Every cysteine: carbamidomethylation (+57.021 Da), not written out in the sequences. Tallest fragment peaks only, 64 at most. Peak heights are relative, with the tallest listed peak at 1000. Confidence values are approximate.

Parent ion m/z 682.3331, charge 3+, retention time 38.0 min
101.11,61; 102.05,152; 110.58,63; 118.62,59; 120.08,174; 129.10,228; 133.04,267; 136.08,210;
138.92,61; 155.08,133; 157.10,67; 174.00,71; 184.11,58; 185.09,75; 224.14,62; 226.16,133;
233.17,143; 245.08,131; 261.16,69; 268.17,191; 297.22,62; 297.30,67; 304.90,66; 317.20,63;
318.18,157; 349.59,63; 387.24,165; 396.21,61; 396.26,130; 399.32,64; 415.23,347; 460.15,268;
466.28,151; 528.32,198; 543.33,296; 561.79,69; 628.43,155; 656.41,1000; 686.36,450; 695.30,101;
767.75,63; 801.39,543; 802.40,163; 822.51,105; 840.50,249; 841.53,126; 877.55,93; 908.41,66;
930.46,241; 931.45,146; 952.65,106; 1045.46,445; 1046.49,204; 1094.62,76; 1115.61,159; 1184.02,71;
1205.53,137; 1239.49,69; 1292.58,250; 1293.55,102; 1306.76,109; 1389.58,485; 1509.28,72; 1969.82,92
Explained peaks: {"466.28": "y3 +YRK", "686.36": "y5 +GY", "801.39": "y6 +D", "1045.46": "y8 +DE", "1389.58": "y11 +PSC", "695.30": "y11 2+", "226.16": "b2 +KP", "396.26": "b4 +GI", "543.33": "b5 +F", "656.41": "b6 +I", "840.50": "b8 +PS", "129.10": "y1-H2O", "101.11": "a1", "155.08": "int. PG", "157.10": "int. PS-CO", "185.09": "int. PS", "233.17": "int. IF-CO", "245.08": "int. DE", "261.16": "int. IF", "268.17": "int. PGI", "318.18": "int. GIF", "415.23": "int. PGIF", "460.15": "int. PSCD", "528.32": "int. PGIFI", "102.05": "Imm-E", "120.08": "Imm-F", "133.04": "Imm-C(cam)", "136.08": "Imm-Y"}
Matches:
* KPGIFIPSCDEDGYYRK: 99%
Modified residues: only the fixed ones
Calculated monoisotopic mass: 2043.9724 Da
Mass error: +2.5 ppm
Cleavages seen: 9 of 16
Protein: Testican-2 (SPOCK2, Q92563)
Protein positions: 329-345
Organism: Homo sapiens
Precursor neutral mass: 2043.977 Da

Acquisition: The analysed material came from Homo sapiens. Peptides were produced with trypsin as the protease. Peptides were fragmented with HCD.